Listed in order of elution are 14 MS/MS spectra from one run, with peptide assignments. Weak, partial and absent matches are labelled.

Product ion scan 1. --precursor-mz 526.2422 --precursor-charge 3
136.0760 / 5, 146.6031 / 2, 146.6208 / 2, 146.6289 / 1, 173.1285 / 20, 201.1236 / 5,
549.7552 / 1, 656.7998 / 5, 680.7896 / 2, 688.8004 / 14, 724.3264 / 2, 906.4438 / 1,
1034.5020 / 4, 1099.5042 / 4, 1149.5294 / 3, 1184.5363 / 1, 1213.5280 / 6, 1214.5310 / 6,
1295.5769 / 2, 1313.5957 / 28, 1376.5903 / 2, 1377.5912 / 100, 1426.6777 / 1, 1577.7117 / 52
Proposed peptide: SLYDM(ox)ARYEREQ
Confidence: probable, 90%
Elemental formula: C66H101N19O24S
Error: +3.8 ppm
Identified fragments: 136.08 Imm-Y, 173.13 a2, 201.12 b2, 549.76 y8^2+, 656.80 y10-CH4SO^2+, 688.80 y10^2+, 724.33 y5, 1034.50 y8-CH4SO, 1149.53 y9-CH4SO, 1213.53 y9, 1214.53 y9 isotope, 1376.59 y10

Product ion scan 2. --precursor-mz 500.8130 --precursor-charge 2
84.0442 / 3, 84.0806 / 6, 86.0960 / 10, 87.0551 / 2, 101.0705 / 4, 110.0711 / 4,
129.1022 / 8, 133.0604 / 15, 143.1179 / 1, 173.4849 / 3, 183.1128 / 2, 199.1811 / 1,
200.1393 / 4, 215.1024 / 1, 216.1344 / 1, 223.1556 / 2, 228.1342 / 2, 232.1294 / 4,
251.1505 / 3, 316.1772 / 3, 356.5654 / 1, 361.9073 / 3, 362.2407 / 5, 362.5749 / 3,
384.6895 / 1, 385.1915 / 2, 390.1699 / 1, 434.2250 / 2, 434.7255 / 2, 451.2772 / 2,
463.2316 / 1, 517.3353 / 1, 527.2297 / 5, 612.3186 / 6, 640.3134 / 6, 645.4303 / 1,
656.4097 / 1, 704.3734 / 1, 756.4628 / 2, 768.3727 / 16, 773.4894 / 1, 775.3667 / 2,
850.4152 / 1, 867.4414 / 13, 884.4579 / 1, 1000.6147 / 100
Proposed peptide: NLQKIKEK
Confidence: uncertain, 60%
Lower-ranked matches: NLQKALSKV [outside chance, 10%]
Another sequence also explains some of the peaks.
Identified fragments for the leading candidate: 84.04 Imm-E-H2O, 84.08 Imm-K-NH3, 86.10 Imm-L/I, 87.06 a1, 101.07 Imm-Q, 129.10 y1-H2O, 200.14 a2, 228.13 b2, 517.34 y4, 645.43 y5, 756.46 y6-NH3, 773.49 y6, 1000.61 precursor

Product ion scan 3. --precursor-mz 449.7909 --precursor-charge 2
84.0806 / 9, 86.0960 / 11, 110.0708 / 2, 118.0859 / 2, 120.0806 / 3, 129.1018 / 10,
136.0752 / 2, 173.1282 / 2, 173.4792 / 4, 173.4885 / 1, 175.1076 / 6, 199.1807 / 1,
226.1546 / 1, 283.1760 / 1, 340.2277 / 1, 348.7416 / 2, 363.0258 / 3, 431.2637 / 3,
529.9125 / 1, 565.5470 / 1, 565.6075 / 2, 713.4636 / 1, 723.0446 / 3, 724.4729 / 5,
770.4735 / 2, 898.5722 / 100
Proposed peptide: KGPKSLIGV
Confidence: secure, 99%
Elemental formula: C41H75N11O11
Error: +2.8 ppm
Identified fragments: 84.08 Imm-K-NH3, 86.10 Imm-L/I, 118.09 y1, 175.11 y2, 283.18 b3, 713.46 y7, 724.47 b7, 770.47 y8, 898.57 precursor

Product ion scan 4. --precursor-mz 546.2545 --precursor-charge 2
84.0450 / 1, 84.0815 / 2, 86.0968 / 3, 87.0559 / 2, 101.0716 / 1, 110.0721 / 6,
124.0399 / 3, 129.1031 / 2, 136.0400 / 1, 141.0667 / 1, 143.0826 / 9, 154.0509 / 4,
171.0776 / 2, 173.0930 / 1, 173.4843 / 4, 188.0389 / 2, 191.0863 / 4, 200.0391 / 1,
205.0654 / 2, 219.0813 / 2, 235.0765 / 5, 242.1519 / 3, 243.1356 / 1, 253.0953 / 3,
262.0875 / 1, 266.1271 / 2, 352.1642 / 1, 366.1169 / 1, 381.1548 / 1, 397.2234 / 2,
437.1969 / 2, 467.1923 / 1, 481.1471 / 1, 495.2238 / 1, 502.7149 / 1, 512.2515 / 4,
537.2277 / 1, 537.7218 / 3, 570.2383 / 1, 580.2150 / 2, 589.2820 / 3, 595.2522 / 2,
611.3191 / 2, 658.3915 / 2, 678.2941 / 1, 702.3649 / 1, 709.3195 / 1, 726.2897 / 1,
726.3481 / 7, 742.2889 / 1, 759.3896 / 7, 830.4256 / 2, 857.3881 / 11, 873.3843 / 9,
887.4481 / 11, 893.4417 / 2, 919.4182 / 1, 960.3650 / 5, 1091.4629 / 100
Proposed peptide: GM(ox)GAGLERMGP
Confidence: probable, 90%
Elemental formula: C43H74N14O15S2
Error: +4.1 ppm
Identified fragments: 84.05 Imm-E-H2O, 86.10 Imm-L/I, 141.07 b2-CH4SO, 173.09 y2, 205.07 b2, 262.09 b3, 589.28 y5, 702.36 y6, 759.39 y7, 830.43 y8, 887.45 y9, 919.42 b9
Another precursor seems to contribute: SM(ox)MDVDHQI [z=2] - 235.08 b2, 366.12 b3, 397.22 y3, 481.15 b4, 512.25 y4, 580.22 b5, 611.32 y5, 726.35 y6, 857.39 y7, 960.37 b8

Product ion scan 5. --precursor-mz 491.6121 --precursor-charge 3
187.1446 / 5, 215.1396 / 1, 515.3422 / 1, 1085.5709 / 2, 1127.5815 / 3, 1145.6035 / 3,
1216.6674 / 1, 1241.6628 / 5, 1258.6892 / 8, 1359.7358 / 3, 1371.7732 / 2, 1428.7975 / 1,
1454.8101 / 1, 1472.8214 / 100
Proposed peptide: TLLESEREARRL
Confidence: probable, 90%
Elemental formula: C61H109N21O21
Error: +2.6 ppm
Identified fragments: 187.14 a2, 215.14 b2, 515.34 y4, 1145.60 y9, 1241.66 y10-NH3, 1258.69 y10, 1371.77 y11, 1472.82 precursor

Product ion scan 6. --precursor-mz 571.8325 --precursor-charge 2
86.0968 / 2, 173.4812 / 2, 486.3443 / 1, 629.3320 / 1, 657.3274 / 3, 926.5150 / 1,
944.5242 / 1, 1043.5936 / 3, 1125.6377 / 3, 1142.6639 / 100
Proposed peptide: RIEEEIRVV
Confidence: probable, 90%
Elemental formula: C49H87N15O16
Error: +4.3 ppm
Identified fragments: 86.10 Imm-L/I, 486.34 y4, 657.33 b5, 926.52 b7

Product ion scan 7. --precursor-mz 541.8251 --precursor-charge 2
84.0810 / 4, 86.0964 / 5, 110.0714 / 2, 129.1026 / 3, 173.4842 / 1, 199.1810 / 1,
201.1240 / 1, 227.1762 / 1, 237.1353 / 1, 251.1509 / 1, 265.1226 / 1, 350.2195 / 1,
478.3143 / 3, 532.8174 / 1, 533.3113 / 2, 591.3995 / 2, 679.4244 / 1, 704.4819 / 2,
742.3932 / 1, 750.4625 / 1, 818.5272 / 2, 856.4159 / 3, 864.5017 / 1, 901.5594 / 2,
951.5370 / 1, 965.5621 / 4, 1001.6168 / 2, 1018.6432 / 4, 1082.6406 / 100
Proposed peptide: KLVHILNM(ox)V
Confidence: secure, 99%
Elemental formula: C49H87N13O12S
Error: +3.6 ppm
Identified fragments: 84.08 Imm-K-NH3, 86.10 Imm-L/I, 110.07 Imm-H, 201.12 y2-CH4SO, 265.12 y2, 478.31 b4, 532.82 precursor-H2O^2+, 533.31 precursor-NH3^2+, 591.40 b5, 704.48 b6, 742.39 y6, 818.53 b7, 901.56 b8-CH4SO, 965.56 b8, 1082.64 precursor

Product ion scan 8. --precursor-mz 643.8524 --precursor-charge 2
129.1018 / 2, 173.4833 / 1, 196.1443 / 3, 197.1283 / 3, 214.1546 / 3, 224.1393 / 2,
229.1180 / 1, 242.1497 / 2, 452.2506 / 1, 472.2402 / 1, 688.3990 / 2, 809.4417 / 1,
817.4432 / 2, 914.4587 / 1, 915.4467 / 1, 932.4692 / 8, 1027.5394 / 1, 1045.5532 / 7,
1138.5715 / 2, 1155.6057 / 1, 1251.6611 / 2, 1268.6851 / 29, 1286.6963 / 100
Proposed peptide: QLIDEKVGGTNL
Confidence: probable, 90%
Elemental formula: C55H95N15O20
Error: +1.9 ppm
Identified fragments: 214.15 a2, 224.14 b2-H2O, 229.12 y2-NH3, 242.15 b2, 452.25 b4-H2O, 472.24 int. DEKV, 688.40 y7, 809.44 b7-NH3, 817.44 y8, 914.46 y9-H2O, 915.45 y9-NH3, 932.47 y9, 1027.54 y10-H2O, 1045.55 y10, 1138.57 b11-NH3, 1155.61 b11, 1286.70 precursor

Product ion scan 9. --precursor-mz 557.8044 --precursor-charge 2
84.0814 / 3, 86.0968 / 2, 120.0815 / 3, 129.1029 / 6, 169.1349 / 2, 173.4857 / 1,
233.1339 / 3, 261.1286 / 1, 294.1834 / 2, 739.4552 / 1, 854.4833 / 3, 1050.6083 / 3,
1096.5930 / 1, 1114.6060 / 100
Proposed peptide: M(ox)LDGFIKKF
Confidence: probable, 90%
Elemental formula: C53H83N11O13S
Error: +4.5 ppm
Identified fragments: 84.08 Imm-K-NH3, 86.10 Imm-L/I, 120.08 Imm-F, 233.13 a2, 261.13 b2, 294.18 y2, 739.46 y6, 854.48 y7

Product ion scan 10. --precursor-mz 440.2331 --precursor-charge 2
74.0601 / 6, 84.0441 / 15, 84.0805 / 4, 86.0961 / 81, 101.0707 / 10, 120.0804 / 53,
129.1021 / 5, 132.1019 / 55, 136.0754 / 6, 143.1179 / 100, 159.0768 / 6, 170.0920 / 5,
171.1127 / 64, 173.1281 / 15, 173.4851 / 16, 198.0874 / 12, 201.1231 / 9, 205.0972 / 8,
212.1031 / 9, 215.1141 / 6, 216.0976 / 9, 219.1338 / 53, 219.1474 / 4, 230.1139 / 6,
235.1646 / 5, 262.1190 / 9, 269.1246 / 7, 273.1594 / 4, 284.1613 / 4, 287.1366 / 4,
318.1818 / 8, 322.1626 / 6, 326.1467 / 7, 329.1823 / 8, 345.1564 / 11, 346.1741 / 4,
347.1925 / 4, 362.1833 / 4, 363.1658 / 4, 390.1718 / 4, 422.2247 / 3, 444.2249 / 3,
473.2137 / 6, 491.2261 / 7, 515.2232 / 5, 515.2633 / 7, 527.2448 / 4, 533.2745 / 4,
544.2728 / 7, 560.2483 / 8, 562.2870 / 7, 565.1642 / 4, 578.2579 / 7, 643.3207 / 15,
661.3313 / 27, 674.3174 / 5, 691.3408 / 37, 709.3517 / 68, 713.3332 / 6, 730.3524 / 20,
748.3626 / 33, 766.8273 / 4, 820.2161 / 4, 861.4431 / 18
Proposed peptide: AVFGGTQSL
Confidence: secure, 99%
Elemental formula: C39H62N10O13
Error: +2.1 ppm
Identified fragments: 74.06 Imm-T, 84.04 Imm-Q-NH3, 86.10 Imm-L/I, 101.07 Imm-Q, 120.08 Imm-F, 132.10 y1, 143.12 a2, 159.08 int. GT, 171.11 b2, 198.09 int. QS-H2O, 201.12 y2-H2O, 205.10 int. FG, 212.10 int. TQ-H2O, 216.10 int. QS, 219.13 y2, 230.11 int. TQ, 262.12 int. FGG, 269.12 int. GTQ-H2O, 287.14 int. GTQ, 318.18 b3, 329.18 y3-H2O, 347.19 y3, 363.17 int. FGGT, 515.26 b6-H2O, 533.27 b6, 544.27 y6-H2O, 562.29 y6, 643.32 b7-H2O, 661.33 b7, 691.34 y7-H2O, 709.35 y7, 730.35 b8-H2O, 748.36 b8

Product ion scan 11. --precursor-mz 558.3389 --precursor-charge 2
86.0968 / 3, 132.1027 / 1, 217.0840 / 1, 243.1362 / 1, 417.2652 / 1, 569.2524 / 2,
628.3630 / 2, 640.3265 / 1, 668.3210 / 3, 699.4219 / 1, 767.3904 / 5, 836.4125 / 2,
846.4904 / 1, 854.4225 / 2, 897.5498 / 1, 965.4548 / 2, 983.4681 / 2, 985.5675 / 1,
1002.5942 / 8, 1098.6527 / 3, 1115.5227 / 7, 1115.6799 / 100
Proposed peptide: RLFPNLRSI
Confidence: probable, 90%
Elemental formula: C51H86N16O12
Error: +1.9 ppm
Identified fragments: 86.10 Imm-L/I, 132.10 y1, 417.27 b3, 628.36 b5, 699.42 y6, 846.49 y7, 897.55 b7, 1115.68 precursor

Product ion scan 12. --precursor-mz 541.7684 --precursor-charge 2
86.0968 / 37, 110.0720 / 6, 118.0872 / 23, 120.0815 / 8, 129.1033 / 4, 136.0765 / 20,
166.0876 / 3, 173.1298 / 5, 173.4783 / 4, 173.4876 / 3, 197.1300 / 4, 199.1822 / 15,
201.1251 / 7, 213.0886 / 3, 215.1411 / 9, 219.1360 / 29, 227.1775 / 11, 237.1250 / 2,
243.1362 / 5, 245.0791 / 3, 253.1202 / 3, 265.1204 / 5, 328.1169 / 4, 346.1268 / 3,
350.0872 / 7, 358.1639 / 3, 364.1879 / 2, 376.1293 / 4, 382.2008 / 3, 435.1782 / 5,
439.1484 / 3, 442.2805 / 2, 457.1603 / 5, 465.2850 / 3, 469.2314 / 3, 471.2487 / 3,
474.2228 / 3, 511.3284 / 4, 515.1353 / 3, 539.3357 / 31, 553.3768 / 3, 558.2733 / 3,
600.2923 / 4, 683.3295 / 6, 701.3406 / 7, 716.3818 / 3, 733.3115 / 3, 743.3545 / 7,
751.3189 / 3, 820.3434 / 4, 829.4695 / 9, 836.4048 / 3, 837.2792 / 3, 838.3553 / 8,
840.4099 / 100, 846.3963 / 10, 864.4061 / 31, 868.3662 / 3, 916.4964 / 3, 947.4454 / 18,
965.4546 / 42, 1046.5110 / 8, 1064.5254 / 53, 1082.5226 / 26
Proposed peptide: LLEDETYTV
Confidence: secure, 99%
Elemental formula: C48H75N9O19
Error: +4.0 ppm
Identified fragments: 86.10 Imm-L/I, 118.09 y1, 136.08 Imm-Y, 199.18 a2, 201.13 y2-H2O, 215.14 int. LE-CO, 219.14 y2, 227.18 b2, 237.13 int. TY-CO, 243.14 int. LE, 245.08 int. ED, 265.12 int. TY, 328.12 int. DET-H2O, 346.13 int. DET, 358.16 int. LED, 364.19 y3-H2O, 382.20 y3, 471.25 b4, 600.29 b5, 683.33 b6-H2O, 701.34 b6, 838.36 y7-H2O, 846.40 b7-H2O, 864.41 b7, 947.45 b8-H2O, 965.45 b8

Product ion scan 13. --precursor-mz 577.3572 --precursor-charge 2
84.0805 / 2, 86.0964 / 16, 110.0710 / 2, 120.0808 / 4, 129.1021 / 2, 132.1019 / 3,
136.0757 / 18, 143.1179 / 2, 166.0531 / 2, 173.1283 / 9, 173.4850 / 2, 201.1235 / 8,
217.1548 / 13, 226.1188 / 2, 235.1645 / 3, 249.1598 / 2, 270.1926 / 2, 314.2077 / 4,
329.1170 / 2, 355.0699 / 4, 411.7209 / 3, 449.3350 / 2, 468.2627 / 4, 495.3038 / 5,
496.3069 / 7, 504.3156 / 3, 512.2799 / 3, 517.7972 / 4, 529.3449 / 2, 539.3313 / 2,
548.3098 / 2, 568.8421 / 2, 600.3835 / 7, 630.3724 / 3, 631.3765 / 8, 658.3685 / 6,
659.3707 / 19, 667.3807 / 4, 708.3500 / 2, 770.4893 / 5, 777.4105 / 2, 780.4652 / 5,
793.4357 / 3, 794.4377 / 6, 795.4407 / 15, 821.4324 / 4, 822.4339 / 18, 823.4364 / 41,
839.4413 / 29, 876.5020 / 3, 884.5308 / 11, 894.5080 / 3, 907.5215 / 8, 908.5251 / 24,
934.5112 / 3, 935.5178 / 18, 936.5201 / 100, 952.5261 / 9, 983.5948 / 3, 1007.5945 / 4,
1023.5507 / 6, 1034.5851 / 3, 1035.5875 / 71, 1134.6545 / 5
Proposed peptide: GLVNGLALQLR
Confidence: probable, 90%
Elemental formula: C51H92N16O14
Error: +1.7 ppm
Identified fragments: 86.10 Imm-L/I, 143.12 a2, 529.34 y4, 568.84 precursor-NH3^2+, 600.38 y5, 770.49 y7, 884.53 y8, 983.59 y9
Another precursor seems to contribute: RLPQYYIVV [z=2] - 217.15 y2, 270.19 b2, 495.30 b4, 658.37 b5, 821.43 b6, 934.51 b7

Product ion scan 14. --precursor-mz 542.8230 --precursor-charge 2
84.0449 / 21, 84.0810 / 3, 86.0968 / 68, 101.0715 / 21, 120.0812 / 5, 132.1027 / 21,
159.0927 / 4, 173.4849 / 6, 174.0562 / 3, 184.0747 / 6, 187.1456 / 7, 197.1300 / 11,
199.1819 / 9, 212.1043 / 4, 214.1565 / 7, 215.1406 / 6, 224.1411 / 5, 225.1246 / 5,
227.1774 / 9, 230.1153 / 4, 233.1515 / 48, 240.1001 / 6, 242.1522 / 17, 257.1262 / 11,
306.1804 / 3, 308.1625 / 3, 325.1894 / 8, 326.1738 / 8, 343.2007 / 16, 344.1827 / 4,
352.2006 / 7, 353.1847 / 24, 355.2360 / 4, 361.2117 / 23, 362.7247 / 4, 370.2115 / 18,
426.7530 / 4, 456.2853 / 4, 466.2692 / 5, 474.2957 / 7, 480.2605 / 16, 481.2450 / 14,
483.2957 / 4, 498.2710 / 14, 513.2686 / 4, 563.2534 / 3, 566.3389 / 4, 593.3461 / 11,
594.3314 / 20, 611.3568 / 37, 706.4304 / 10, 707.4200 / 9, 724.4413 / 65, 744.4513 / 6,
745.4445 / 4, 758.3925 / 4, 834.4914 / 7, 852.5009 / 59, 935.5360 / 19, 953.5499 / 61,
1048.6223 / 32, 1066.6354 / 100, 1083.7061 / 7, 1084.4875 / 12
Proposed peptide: QLQQLIQTL
Confidence: secure, 99%
Elemental formula: C48H85N13O15
Error: +2.4 ppm
Identified fragments: 84.04 Imm-Q-NH3, 86.10 Imm-L/I, 101.07 a1, 132.10 y1, 199.18 int. LI-CO, 212.10 int. QT-H2O, 214.16 a2, 215.14 y2-H2O, 224.14 b2-H2O, 225.12 b2-NH3, 227.18 int. LI, 230.12 int. QT, 233.15 y2, 242.15 b2, 257.13 int. QQ, 343.20 y3-H2O, 344.18 y3-NH3, 352.20 b3-H2O, 353.18 b3-NH3, 355.24 int. QLI, 361.21 y3, 370.21 b3, 456.29 y4-H2O, 474.30 y4, 480.26 b4-H2O, 481.25 b4-NH3, 483.30 int. LQQL, 498.27 b4, 593.35 b5-H2O, 594.33 b5-NH3, 611.36 b5, 706.43 b6-H2O, 707.42 b6-NH3, 724.44 b6, 834.49 b7-H2O, 852.50 b7, 935.54 b8-H2O, 953.55 b8

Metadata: Sample from Homo sapiens. Recorded for this sample: run type: fraction series; strain: SK-N-MC expressing HLA-A*02:01; material: cells; health: Ewing sarcoma; treatment: untreated; extract: HLA class I peptides (bb7.2 immunoprecipitation); fraction: 8. Digestion: none; peptides measured without protease treatment. Acquisition instrument: Orbitrap Fusion.